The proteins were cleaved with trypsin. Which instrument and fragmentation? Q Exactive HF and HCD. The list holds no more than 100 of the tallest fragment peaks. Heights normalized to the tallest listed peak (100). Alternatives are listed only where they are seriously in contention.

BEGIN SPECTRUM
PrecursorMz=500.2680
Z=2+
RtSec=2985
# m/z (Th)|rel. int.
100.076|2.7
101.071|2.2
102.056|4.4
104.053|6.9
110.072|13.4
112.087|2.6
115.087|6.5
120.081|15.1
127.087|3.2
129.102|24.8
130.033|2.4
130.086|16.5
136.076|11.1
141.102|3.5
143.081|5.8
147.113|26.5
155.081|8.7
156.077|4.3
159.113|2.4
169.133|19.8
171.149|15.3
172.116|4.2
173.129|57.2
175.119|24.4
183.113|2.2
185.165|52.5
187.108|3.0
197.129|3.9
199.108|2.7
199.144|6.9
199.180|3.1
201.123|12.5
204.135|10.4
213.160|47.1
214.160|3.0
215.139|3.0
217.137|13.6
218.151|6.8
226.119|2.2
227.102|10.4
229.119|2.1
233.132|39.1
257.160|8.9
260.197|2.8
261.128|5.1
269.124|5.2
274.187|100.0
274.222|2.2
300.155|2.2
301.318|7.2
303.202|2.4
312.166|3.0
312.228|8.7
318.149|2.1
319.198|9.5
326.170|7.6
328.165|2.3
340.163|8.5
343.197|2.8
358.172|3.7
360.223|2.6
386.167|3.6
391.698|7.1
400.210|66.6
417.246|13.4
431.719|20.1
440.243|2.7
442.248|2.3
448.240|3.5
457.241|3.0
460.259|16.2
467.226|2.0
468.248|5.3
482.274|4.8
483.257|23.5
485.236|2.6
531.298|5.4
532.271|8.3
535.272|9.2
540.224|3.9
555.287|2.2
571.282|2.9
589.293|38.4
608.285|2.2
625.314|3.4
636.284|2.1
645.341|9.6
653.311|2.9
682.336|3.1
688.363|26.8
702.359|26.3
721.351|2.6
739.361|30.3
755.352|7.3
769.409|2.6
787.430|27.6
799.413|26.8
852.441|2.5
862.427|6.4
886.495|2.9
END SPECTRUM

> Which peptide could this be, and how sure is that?
SLPGNAPCLK
ID confidence: 0.99

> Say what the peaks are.
129.102 y1-H2O, 130.086 y1-NH3, 147.113 y1, 173.129 a2, 183.113 b2-H2O, 201.123 b2, 260.197 y2, 269.124 internal PGN, 340.163 internal PGNA, 391.698 y8-NH3²⁺, 400.210 y8²⁺, 442.248 y4-H2O, 448.240 y9-NH3²⁺, 460.259 y4, 531.298 y5, 540.224 internal PGNAPC, 645.341 y6, 702.359 y7, 799.413 y8
Probable co-eluting peptide: LVVVGDGGVGK, 2+, precursor 500.30. Ions: 204.135 y2, 213.160 b2, 303.202 y3, 312.228 b3, 360.223 y4, 417.246 y5, 532.271 y6, 589.293 y7, 688.363 y8, 787.430 y9, 886.495 y10